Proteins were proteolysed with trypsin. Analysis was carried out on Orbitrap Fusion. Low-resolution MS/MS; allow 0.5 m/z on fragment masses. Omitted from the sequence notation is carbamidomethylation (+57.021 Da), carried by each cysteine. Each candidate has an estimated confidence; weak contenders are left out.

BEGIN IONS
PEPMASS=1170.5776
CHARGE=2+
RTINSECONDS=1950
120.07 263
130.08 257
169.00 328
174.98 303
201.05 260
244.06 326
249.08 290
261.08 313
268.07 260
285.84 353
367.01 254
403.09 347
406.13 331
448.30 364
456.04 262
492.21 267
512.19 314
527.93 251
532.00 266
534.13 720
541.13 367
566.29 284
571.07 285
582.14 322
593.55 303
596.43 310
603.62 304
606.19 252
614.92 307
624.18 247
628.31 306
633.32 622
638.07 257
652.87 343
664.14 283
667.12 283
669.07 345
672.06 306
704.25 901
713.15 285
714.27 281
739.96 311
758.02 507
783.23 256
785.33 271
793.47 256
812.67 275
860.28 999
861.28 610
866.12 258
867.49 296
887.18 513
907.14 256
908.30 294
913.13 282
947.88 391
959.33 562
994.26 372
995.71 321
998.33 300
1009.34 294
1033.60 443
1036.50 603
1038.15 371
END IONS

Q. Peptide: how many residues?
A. Peptide length = 21 residues.

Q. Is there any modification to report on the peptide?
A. No, there is none to report.

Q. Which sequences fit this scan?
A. YIECFIAEQNLVGVAVGAACR
Estimated probability: 0.99

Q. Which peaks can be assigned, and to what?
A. 860.28 y9, 704.25 y7, 534.13 y5, 633.32 y6, 861.28 y9+i, 959.33 y10, 758.02 y15^2, 406.13 y3 or b3, 174.98 y1, 998.33 a8, 1009.34 b8-17, 249.08 a2, 713.15 b5, 785.33 y8-18, 120.07 imm F

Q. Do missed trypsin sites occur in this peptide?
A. None present.

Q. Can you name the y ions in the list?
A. y1, y5, y6, y7, y9, y10 and y15.